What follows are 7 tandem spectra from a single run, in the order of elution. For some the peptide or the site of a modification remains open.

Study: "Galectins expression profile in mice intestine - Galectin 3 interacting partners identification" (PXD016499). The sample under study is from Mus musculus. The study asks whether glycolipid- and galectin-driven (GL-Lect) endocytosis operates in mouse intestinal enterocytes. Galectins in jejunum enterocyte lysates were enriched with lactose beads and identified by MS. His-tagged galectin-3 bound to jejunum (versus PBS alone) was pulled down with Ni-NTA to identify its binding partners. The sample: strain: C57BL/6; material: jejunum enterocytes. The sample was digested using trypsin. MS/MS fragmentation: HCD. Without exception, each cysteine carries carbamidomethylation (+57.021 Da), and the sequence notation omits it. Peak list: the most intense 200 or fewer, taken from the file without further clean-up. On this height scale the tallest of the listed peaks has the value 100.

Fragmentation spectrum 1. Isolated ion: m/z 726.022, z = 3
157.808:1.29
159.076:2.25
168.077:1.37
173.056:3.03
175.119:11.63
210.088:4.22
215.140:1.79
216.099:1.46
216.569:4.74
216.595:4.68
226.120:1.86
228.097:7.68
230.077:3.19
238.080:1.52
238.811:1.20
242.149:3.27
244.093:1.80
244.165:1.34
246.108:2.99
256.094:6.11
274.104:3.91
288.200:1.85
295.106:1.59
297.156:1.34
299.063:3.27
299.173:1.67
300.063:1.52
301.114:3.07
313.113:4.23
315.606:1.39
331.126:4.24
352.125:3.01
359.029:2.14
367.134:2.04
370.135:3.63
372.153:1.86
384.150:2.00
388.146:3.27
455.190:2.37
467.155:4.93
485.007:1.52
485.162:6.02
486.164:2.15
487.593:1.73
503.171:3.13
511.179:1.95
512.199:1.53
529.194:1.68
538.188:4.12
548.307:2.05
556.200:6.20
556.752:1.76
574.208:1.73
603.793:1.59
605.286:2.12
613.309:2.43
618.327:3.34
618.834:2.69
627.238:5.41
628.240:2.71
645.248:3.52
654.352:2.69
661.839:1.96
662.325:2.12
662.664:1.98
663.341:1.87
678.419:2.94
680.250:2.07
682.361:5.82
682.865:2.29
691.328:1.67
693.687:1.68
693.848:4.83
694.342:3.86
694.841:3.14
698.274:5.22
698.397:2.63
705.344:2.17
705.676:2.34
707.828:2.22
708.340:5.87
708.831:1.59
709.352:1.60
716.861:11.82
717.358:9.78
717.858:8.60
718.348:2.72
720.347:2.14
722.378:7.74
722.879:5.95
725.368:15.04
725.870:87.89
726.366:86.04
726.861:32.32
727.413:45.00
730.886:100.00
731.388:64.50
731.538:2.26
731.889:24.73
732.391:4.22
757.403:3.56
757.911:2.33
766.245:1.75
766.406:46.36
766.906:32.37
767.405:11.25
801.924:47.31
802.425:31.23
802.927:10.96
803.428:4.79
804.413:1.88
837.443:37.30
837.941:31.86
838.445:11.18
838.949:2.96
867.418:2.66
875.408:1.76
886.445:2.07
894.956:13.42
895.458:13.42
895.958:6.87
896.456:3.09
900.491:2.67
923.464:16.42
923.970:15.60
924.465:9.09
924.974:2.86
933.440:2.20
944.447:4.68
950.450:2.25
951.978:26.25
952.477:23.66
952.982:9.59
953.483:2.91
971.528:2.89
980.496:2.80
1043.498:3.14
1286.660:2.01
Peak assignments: 175.12 y1 +R; 678.42 y5; 618.33 y11^2; 682.36 y13^2 +GA; 730.89 y14^2 +P; 766.41 y15^2 +A; 801.92 y16^2 +A; 837.44 y17^2 +A; 894.96 y18^2 +D; 923.46 y19^2 +G; 951.98 y20^2 +G; 173.06 b2 +DG; 274.10 b3 +T; 331.13 b4 +G; 388.15 b5 +G; 503.17 b6 +D; 574.21 b7 +A; 645.25 b8 +A; 548.31 y4-17; 722.38 y14-17^2; 757.40 y15-18^2; 886.45 y18-17^2; 256.09 b3-18; 313.11 b4-18; 370.14 b5-18; 485.16 b6-18; 556.20 b7-18; 627.24 b8-18; 698.27 b9-18; 246.11 a3; 720.35 parent-17^3; 159.08 internal GT; 216.10 internal GTG; 226.12 internal APG; 230.08 internal GGD; 244.09 internal GDA; 297.16 internal AAPG; 301.11 internal GGDA; 486.16 b6-18 M+1; 618.83 y11^2 M+1; 628.24 b8-18 M+1; 682.87 y13^2 M+1; 722.88 y14-17^2 M+1; 731.39 y14^2 M+1; 731.89 y14^2 M+2; 732.39 y14^2 M+3; 757.91 y15-18^2 M+1; 766.91 y15^2 M+1; 767.41 y15^2 M+2; 802.43 y16^2 M+1; 802.93 y16^2 M+2; 803.43 y16^2 M+3; 837.94 y17^2 M+1; 838.45 y17^2 M+2; 838.95 y17^2 M+3; 895.46 y18^2 M+1; 895.96 y18^2 M+2; 896.46 y18^2 M+3; 923.97 y19^2 M+1; 924.47 y19^2 M+2; 924.97 y19^2 M+3; 952.48 y20^2 M+1; 952.98 y20^2 M+2; 953.48 y20^2 M+3
Plausible peptides: {"DGTGGDAAAPGAAGTQAELPHRR": "99%"}
Order taken from the database: D1-G2, G11-A12, A13-E18, L19-R22

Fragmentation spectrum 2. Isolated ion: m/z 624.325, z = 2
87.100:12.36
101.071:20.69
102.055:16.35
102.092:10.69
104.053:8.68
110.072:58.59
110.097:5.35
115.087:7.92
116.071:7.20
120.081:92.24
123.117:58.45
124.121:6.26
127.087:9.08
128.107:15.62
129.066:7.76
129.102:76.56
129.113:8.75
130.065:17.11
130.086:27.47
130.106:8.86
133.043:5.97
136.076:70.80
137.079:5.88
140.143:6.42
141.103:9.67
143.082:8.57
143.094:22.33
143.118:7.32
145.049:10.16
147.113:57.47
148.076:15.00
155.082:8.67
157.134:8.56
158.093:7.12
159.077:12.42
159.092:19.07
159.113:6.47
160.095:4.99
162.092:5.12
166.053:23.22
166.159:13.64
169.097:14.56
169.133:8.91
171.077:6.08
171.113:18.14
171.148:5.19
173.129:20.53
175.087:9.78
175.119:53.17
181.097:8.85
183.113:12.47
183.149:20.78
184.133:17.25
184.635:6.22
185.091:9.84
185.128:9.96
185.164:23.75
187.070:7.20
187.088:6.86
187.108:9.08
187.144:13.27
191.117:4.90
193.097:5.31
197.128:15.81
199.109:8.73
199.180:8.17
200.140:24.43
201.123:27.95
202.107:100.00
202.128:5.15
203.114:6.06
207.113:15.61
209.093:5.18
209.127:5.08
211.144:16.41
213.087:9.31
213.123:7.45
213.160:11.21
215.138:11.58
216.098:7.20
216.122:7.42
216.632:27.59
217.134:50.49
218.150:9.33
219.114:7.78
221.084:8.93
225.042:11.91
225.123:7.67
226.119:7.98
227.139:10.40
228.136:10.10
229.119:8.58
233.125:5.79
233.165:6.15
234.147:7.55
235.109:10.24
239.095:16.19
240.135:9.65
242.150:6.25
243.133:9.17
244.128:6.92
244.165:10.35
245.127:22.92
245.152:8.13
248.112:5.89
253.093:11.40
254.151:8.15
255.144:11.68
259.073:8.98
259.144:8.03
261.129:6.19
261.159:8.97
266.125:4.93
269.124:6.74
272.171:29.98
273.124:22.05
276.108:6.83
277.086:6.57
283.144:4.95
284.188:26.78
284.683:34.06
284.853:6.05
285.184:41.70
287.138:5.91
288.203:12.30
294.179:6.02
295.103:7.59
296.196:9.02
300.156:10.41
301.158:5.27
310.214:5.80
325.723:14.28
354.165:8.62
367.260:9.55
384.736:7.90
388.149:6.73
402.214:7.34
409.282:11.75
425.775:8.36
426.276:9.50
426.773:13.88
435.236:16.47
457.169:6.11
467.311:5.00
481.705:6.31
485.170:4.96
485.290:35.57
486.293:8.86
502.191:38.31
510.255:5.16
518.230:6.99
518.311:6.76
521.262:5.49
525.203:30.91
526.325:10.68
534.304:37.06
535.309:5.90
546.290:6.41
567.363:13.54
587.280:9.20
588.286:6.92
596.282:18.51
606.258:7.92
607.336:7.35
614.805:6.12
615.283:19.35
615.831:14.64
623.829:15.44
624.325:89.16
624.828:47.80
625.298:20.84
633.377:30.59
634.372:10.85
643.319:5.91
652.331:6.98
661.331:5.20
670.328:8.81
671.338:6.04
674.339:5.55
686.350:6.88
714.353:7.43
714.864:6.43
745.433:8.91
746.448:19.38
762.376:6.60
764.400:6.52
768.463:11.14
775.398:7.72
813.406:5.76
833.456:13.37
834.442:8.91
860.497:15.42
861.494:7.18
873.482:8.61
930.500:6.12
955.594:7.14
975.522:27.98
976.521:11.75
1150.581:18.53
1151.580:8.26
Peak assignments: -
Plausible peptides: unassigned

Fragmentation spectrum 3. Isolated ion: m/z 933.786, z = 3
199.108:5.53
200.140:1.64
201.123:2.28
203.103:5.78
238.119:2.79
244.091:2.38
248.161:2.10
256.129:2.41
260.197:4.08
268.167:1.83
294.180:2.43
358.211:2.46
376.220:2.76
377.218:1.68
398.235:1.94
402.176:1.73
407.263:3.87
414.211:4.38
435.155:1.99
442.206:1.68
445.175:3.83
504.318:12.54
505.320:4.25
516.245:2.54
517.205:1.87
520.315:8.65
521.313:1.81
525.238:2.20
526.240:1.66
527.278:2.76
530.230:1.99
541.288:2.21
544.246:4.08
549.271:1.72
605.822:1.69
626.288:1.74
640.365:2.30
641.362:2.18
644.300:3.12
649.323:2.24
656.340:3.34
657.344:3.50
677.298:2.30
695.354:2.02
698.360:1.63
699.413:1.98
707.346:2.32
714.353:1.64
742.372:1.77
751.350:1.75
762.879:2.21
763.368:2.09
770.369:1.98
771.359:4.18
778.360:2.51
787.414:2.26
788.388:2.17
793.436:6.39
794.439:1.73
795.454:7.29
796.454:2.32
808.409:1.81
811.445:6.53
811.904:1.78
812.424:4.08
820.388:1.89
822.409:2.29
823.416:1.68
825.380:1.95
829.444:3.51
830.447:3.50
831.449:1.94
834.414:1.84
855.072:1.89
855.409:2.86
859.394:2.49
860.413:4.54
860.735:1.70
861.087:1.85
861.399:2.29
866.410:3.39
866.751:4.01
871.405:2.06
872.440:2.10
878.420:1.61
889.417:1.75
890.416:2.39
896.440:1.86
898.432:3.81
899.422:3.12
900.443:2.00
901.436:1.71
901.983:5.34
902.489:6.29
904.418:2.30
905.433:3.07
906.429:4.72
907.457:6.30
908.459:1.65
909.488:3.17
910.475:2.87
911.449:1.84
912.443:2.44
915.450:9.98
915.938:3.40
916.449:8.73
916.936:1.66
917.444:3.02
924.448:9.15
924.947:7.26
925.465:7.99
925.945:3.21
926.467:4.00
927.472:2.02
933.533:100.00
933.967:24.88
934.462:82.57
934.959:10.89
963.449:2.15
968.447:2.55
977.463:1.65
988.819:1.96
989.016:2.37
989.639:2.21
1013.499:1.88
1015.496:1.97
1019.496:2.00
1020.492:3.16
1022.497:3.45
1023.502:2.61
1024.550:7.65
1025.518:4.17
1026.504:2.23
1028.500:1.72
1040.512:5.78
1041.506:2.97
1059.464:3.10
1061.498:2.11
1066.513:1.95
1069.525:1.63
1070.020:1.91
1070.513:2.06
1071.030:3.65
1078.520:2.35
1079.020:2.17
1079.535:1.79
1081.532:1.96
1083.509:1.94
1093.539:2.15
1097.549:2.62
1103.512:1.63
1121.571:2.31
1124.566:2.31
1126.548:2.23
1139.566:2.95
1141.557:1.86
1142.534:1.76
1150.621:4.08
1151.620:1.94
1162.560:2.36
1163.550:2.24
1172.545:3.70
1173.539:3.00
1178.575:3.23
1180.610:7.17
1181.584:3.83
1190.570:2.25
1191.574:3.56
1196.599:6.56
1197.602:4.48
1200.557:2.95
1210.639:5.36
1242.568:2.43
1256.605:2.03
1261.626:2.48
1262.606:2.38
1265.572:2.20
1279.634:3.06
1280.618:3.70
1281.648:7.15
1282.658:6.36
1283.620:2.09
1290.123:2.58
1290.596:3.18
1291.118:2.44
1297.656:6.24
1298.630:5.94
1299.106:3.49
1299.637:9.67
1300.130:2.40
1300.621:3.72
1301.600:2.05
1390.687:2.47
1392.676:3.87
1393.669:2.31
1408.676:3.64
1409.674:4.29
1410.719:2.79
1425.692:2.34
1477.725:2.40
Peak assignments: 260.20 y2 +IK; 407.26 y3 +F; 504.32 y4 +P; 811.45 y7 +P[Oxidation]GH; 1040.51 y9 +DN; 1139.57 y10 +V; 1196.60 y11 +G; 1297.66 y12 +T; 649.32 y12^2; 1425.69 y13 +Q; 1078.52 y19^2; 1299.11 y23^2; 866.41 y23^3; 203.10 b2 +TT; 644.30 b6; 1022.50 y9-18; 1121.57 y10-18; 1178.58 y11-18; 1279.63 y12-18; 1280.62 y12-17; 1408.68 y13-17; 905.43 y16-17^2; 1019.50 y18-17^2; 1069.53 y19-18^2; 1162.56 y20-18^2; 1191.57 y21-17^2; 1290.12 y23-18^2; 1290.60 y23-17^2; 626.29 b6-18; 1083.51 b10-18; 238.12 internal PTG-18; 256.13 internal PTG; 358.21 internal PFI; 402.18 internal QCI; 442.21 internal PTGW; 516.25 internal WTLD; 517.21 internal LDQC; 656.34 internal PTGWTL; 505.32 y4 M+1; 866.75 y23^3 M+1; 1023.50 y9-18 M+1; 1070.02 y19-18^2 M+1; 1070.51 y19-18^2 M+2; 1079.02 y19^2 M+1; 1197.60 y11 M+1; 1409.67 y13-17 M+1
Plausible peptides: {"TTPTGWTLDQCIQTGVDNP[Oxidation]GHPFIK": "20%", "TTPTGWTLDQCIQTGVDNPGH[Oxidation]PFIK": "10%"}

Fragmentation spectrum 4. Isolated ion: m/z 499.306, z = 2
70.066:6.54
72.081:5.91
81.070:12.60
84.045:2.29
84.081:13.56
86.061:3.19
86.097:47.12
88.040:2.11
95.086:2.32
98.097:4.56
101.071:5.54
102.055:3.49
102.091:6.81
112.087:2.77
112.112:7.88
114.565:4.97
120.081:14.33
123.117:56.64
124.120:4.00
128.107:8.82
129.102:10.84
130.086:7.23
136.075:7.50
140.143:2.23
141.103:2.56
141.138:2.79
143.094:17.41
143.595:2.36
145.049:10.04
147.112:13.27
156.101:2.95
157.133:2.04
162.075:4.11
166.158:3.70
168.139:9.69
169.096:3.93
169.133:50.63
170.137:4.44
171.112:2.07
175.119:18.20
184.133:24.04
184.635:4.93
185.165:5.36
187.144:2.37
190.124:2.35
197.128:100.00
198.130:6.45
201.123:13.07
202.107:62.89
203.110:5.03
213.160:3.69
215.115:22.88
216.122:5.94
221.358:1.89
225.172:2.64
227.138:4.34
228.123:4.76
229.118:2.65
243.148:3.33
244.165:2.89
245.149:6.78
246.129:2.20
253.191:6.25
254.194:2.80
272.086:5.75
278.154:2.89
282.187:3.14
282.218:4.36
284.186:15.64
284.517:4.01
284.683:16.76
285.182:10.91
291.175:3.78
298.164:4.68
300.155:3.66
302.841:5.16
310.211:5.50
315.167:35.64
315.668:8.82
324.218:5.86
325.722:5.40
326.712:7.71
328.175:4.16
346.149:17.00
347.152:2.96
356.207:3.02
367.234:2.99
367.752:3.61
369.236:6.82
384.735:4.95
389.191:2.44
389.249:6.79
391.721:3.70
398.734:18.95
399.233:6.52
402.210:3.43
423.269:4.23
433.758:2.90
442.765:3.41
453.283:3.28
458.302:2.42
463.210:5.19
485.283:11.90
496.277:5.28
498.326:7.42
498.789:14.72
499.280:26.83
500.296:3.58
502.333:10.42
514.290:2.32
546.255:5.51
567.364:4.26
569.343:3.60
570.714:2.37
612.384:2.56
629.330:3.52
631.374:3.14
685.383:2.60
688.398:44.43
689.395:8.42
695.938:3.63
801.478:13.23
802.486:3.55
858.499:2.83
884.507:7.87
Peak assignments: 175.12 y1 +R; 389.25 y3 +IT; 502.33 y4 +L; 631.37 y5 +E; 688.40 y6 +G; 801.48 y7 +I; 858.50 y8 +G; 197.13 b2 +[Delta:H(2)C(2)]-IG; 310.21 b3 +I; 367.23 b4 +G; 496.28 b5 +E; 112.11 a1; 169.13 a2; 282.22 a3; 300.16 internal IGE; 84.05 immonium E-18; 86.10 immonium L/I; 102.06 immonium E; 112.09 immonium R-17; 170.14 a2 M+1; 198.13 b2 M+1; 689.40 y6 M+1; 802.49 y7 M+1
Plausible peptides: {"[Delta:H(2)C(2)]-IGIGELITR": "85%"}
Order taken from the database: I7-T8

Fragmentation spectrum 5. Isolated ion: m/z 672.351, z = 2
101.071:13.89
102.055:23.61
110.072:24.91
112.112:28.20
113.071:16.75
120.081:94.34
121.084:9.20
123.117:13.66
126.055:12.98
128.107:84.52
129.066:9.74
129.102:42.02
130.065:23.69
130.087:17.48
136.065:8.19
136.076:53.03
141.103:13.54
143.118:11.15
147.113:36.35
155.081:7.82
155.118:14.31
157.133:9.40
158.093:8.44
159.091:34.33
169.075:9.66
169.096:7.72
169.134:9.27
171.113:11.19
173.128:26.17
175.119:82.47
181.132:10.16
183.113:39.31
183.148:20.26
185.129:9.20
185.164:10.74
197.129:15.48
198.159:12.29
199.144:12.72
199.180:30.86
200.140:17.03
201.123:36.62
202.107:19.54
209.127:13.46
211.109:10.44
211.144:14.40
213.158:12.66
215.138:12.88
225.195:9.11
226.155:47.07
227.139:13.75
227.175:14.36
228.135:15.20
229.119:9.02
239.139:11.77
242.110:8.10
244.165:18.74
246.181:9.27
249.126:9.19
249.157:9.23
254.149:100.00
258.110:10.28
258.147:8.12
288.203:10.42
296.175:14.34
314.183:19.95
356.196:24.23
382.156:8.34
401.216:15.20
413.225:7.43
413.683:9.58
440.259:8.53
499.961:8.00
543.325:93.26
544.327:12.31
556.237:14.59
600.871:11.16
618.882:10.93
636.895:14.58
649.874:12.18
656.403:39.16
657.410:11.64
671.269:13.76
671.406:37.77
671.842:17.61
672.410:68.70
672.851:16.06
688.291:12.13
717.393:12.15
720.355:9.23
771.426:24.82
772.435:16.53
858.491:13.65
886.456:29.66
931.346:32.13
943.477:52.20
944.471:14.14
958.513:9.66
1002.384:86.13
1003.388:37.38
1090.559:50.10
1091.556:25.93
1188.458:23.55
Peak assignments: 175.12 y1 +R; 288.20 y2 +L; 543.33 y5 +PSA; 656.40 y6 +I; 771.43 y7 +D; 886.46 y8 +D; 943.48 y9 +G; 1090.56 y10 +F; 254.15 b2 +[Delta:H(2)C(2)]-LN; 401.22 b3 +F; 688.29 b6 +GDD; 158.09 y1-17; 556.24 b5-17; 112.11 a1; 226.16 a2; 120.08 immonium F; 121.08 immonium F M+1; 544.33 y5 M+1; 657.41 y6 M+1; 772.44 y7 M+1; 1091.56 y10 M+1
Plausible peptides: {"[Delta:H(2)C(2)]-LNFGDDIPSALR": "85%"}
Order taken from the database: L1-N2, P8-A10

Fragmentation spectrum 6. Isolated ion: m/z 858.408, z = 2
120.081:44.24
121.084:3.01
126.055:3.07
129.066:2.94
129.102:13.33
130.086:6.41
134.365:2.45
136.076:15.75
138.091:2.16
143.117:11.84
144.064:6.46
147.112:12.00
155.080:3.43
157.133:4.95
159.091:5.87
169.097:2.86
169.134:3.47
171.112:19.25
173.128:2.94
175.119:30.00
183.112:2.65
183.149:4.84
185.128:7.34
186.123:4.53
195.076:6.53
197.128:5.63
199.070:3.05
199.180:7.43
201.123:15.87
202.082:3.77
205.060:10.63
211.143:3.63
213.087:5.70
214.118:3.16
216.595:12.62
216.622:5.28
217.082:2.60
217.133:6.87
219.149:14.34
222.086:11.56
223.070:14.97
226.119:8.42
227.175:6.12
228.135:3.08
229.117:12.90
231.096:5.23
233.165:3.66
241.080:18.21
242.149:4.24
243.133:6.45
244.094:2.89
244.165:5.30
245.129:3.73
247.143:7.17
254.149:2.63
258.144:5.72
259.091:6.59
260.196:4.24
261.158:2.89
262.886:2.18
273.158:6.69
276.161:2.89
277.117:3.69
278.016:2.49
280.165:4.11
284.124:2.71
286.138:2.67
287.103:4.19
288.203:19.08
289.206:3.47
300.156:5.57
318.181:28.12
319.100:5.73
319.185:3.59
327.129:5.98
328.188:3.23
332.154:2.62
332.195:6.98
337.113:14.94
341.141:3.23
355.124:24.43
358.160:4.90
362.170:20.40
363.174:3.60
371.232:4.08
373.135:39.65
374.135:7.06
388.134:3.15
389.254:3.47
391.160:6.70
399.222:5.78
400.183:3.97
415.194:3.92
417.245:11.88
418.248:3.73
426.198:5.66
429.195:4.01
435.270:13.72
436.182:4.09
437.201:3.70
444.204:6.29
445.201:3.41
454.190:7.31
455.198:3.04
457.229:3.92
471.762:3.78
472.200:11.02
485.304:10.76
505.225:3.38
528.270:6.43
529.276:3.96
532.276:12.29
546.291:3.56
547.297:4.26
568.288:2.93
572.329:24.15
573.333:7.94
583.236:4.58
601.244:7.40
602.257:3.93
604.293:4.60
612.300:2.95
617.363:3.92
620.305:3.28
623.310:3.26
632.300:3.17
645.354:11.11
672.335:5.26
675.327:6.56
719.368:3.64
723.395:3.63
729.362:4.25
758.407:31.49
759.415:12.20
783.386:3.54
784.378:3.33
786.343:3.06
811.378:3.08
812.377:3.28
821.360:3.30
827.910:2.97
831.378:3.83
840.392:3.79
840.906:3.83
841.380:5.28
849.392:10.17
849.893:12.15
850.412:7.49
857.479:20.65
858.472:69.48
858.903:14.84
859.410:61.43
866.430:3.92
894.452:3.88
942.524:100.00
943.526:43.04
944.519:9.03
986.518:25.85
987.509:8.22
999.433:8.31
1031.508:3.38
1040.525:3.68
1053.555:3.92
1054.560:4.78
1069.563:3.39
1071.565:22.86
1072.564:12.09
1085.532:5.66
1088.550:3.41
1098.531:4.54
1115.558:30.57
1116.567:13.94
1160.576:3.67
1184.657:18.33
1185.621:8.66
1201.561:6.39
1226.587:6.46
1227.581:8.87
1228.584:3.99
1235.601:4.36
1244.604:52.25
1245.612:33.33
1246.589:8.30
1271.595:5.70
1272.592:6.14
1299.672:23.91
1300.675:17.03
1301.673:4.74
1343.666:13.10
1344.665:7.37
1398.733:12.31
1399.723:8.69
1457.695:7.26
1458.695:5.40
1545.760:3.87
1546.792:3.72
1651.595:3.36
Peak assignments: 175.12 y1 +R; 288.20 y2 +L; 435.27 y3 +F; 572.33 y4 +H; 758.41 y5 +W; 986.52 y7 +EV; 1115.56 y8 +E; 1244.60 y9 +E; 1343.67 y10 +V; 672.34 y10^2; 1457.70 y11 +N; 729.36 y11^2; 259.09 b2 +[Acetyl]-ES; 373.14 b3 +N; 472.20 b4 +V; 601.24 b5 +E; 1098.53 y8-17; 1226.59 y9-18; 1227.58 y9-17; 241.08 b2-18; 355.12 b3-18; 454.19 b4-18; 583.24 b5-18; 144.06 a1; 231.10 a2; 444.20 a4; 849.39 parent-18^2; 849.89 parent-17^2; 358.16 internal VEE; 388.13 internal EEE; 415.19 internal EVW; 120.08 immonium F; 159.09 immonium W; 121.08 immonium F M+1; 289.21 y2 M+1; 374.14 b3 M+1; 573.33 y4 M+1; 759.42 y5 M+1; 1116.57 y8 M+1; 1228.58 y9-17 M+1; 1245.61 y9 M+1; 1344.67 y10 M+1; 1458.70 y11 M+1
Plausible peptides: {"[Acetyl]-ESNVEEEVWHFLR": "85%"}
Order taken from the database: E1-S2, E7-V8

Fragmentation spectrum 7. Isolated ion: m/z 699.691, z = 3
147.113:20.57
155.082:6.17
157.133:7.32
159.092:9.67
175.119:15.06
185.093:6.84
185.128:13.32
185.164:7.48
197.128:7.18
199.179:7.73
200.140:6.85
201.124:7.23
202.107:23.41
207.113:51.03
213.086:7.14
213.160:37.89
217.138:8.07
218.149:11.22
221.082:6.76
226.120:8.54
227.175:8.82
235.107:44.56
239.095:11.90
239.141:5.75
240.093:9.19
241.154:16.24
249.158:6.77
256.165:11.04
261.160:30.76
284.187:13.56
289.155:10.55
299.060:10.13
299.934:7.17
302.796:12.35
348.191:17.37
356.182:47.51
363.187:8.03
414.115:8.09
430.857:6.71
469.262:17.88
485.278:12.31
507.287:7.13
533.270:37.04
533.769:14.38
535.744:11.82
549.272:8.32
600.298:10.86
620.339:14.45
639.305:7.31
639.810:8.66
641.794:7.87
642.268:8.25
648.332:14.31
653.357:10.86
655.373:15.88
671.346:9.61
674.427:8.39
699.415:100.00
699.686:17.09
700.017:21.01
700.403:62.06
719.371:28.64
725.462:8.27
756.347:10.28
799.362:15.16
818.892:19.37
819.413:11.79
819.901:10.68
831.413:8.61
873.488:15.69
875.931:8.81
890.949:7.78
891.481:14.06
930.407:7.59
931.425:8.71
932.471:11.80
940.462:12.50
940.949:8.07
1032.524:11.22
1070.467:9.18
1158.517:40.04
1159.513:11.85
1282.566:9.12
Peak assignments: 147.11 y1 +K; 218.15 y2 +A; 620.34 y6; 1070.47 y10; 535.74 y10^2; 1282.57 y12 +PD; 818.89 y16^2; 235.11 b2 +SF; 348.19 b3 +L; 200.14 y2-18; 201.12 y2-17; 207.11 a2; 699.69 parent^3; 256.17 internal GVV; 700.02 parent^3 M+1
Plausible peptides: {"SFLIGVVVPDPDSLPSFAAK plus a calcium ion in place of two protons (+37.947 Da), site not determined": "40%"}